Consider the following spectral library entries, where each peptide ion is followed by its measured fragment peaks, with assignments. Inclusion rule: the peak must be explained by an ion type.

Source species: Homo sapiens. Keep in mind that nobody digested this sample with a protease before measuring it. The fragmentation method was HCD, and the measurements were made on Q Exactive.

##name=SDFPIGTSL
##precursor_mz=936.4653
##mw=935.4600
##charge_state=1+
          mz            I          ion
--------------------------------------
     587.340          100           y6
     447.188           52           b4
     120.081           26   immonium F
     183.149           25 internal PI-28
     569.330           24        y6-18
      86.097           23 immonium L/I
     350.134           21           b3
      70.066           17   immonium P
     211.144           16  internal PI
     560.272           16           b5
     369.214           16 internal PIGT
     734.407           16           y7
     268.166           14 internal PIG
     718.339           11           b7
     359.190           11        y4-18
     532.278           11           a5
     617.294            9           b6
     700.327            8        b7-18
     690.342            8           a7
     358.214            7 internal FPI
     456.241            7 internal PIGTS
     787.359            6        b8-18
     918.456            6      prec-18
     219.134            6           y2
     132.102            5           y1
     245.130            5  internal FP
     419.194            5           a4
     805.366            4           b8
Posterior probability: 99%

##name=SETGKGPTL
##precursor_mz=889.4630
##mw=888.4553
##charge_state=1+
          mz            I          ion
--------------------------------------
     287.171          100 internal TGK
     560.272           95           b6
     503.246           83           b5
     673.390           61           y7
     871.467           57      prec-18
      84.081           46 immonium K-17
     572.340           42           y6
      70.066           39   immonium P
     515.323           39           y5
     217.083           37           b2
      86.097           36 immonium L/I
     758.366           31           b8
     542.261           28        b6-18
     485.237           27        b5-18
     357.141           21        b4-18
     387.227           14           y4
     740.361           13        b8-18
     318.131           12           b3
     375.153           11           b4
     330.202           10           y3
Posterior probability: 99%

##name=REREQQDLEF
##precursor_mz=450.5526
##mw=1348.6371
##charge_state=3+
          mz            I          ion
--------------------------------------
     471.723          100         b7^2
     120.081           67   immonium F
     592.786           64         b9^2
     166.086           57           y1
     528.266           27         b8^2
     102.055           15   immonium E
     277.118            9        y2-18
     463.211            6      b7-17^2
     584.273            4      b9-17^2
     414.211            4         b6^2
     101.071            3   immonium Q
     925.415            3        b7-17
     286.150            2           b2
     243.133            2  internal LE
     519.754            2      b8-17^2
Posterior probability: 99%

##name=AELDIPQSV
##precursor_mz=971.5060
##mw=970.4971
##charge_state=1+
          mz            I          ion
--------------------------------------
     430.230          100           y4
     226.118           32  internal PQ
     429.199           18           b4
     313.151            9 internal PQS
     543.321            9           y5
     412.221            9        y4-18
     514.287            6           a5
     201.087            6           b2
      70.066            5   immonium P
     542.290            5           b5
     413.205            4        y4-17
     314.174            3           b3
      86.097            3 immonium L/I
     315.165            3        y3-18
     333.177            2           y3
     198.124            2 internal PQ-28
     358.161            1 internal ELD
     342.201            1 internal LDI
Posterior probability: 99%

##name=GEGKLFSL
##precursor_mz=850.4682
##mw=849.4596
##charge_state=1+
          mz            I          ion
--------------------------------------
     485.272          100           b5
     632.340           88           b6
     186.124           72  internal GK
     467.262           47        b5-18
     372.188           35           b4
     719.372           32           b7
     354.177           26        b4-18
      84.081           21 immonium K-17
     604.346           17           a6
     664.403           17           y6
     457.277           16           a5
      86.097           15 immonium L/I
     614.331           13        b6-18
     832.455           12      prec-18
     701.364            9        b7-18
     187.071            8           b2
     446.277            7 internal GKLF
     607.381            7           y5
     261.160            6  internal LF
     233.166            5 internal LF-28
     120.081            5   immonium F
     219.134            4           y2
     299.207            4 internal GKL
     348.192            3        y3-18
     297.155            3 internal EGK-18
     244.092            3           b3
     132.102            3           y1
     315.167            3 internal EGK
     691.382            3           a7
     646.398            2        y6-18
Posterior probability: 99%